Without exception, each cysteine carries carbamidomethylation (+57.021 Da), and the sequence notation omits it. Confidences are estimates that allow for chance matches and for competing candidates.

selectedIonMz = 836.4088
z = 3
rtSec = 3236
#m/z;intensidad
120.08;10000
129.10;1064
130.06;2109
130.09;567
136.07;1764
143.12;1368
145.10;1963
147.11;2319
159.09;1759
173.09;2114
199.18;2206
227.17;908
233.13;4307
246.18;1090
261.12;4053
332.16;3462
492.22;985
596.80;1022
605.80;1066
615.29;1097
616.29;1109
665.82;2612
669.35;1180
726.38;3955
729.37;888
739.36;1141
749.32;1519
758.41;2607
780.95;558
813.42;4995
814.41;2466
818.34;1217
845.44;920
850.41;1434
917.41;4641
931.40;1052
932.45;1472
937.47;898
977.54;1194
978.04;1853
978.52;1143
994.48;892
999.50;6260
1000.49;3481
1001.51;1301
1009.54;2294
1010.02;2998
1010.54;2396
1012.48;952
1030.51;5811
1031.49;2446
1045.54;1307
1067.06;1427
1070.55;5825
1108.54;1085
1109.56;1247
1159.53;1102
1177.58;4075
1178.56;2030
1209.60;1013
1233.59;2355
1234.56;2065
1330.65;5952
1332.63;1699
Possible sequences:
- TAEDGKSEVIFPYAWSGPYYVK: 99%
Modifications: none | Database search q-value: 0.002 | From protein: Cell wall-associated protease (wprA, P54423) | Residues: 109-130 | Taxon: Bacillus subtilis | Measured neutral mass: 2506.205 Da | Termini: one end was not made by the enzyme
Fragment annotation: 147.11 is y1, 246.18 is y2, 669.35 is y5, 726.38 is y6, 813.42 is y7, 999.50 is y8, 1070.55 is y9, 1233.59 is y10, 1330.65 is y11, 665.82 is y11++, 739.36 is y12++, 845.44 is y14++, 173.09 is b2, 818.34 is b8, 917.41 is b9, 1030.51 is b10, 1177.58 is b11, 129.10 is y1-H2O, 130.09 is y1-NH3, 1012.48 is b10-H2O, 145.10 is a2, 233.13 is int PY-CO, 261.12 is int PY, 332.16 is int PYA, 120.08 is imm. F, 136.07 is imm. Y, 159.09 is imm. W

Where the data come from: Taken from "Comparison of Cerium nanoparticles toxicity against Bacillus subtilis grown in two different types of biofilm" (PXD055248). Taxon: Bacillus subtilis. Conditions of this sample: strain: NCIB3610. Proteins were digested with trypsin. Mass spectrometer used: Q Exactive.